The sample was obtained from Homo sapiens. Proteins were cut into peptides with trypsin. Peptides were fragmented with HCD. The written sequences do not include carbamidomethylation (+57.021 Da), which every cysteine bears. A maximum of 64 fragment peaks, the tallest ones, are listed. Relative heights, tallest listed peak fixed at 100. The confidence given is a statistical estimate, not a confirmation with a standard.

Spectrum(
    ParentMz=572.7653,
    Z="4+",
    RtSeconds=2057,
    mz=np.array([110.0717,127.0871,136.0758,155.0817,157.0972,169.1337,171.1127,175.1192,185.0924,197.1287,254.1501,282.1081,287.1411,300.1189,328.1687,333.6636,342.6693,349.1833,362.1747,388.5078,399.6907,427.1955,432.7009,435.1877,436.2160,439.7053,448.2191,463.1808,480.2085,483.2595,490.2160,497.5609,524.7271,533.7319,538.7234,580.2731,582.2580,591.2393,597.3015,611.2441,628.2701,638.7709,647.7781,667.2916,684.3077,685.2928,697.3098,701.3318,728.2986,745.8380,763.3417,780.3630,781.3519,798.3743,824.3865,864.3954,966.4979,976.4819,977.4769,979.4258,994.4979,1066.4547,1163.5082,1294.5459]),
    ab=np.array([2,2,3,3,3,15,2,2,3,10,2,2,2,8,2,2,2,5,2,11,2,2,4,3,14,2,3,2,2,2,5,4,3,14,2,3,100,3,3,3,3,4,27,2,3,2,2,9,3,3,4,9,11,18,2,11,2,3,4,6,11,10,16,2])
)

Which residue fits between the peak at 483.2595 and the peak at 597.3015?
The distance between the peaks is 114.0420, which fits the residue mass of asparagine (N), 114.0429.

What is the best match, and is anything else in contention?
1. LGPSGANSGGPVMPSDYQHSSSR | 0.99

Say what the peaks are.
110.0717 → imm. H
127.0871 → int GP-CO
136.0758 → imm. Y
155.0817 → int GP
157.0972 → int PS-CO
169.1337 → int PV-CO
171.1127 → b2
175.1192 → y1
185.0924 → int PS
197.1287 → int PV
254.1501 → int GPV
282.1081 → int PSD-H2O
287.1411 → y5++
300.1189 → int PSD
328.1687 → int PVM
349.1833 → y3
388.5078 → y10+++
427.1955 → int PSGAN
432.7009 → y7++
436.2160 → y4
463.1808 → int PSDY
483.2595 → b6
490.2160 → y8++
497.5609 → y13+++
524.7271 → y9-H2O++
533.7319 → y9++
580.2731 → b7-NH3
582.2580 → y10++
591.2393 → int PSDYQ
597.3015 → b7
638.7709 → y11-H2O++
647.7781 → y11++
684.3077 → y6-NH3
697.3098 → y12++
701.3318 → y6
728.2986 → int PSDYQH
745.8380 → y13++
780.3630 → b10-H2O
781.3519 → b10-NH3
798.3743 → b10
864.3954 → y7
966.4979 → a12
976.4819 → b12-H2O
977.4769 → b12-NH3
979.4258 → y8
994.4979 → b12
1066.4547 → y9
1163.5082 → y10
1294.5459 → y11

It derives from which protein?
Cyclin-dependent kinase 19 (CDK19, Q9BWU1), residues 442 to 464.

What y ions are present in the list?
y1, y3, y4, y5, y6, y7, y8, y9, y10, y11, y12 and y13.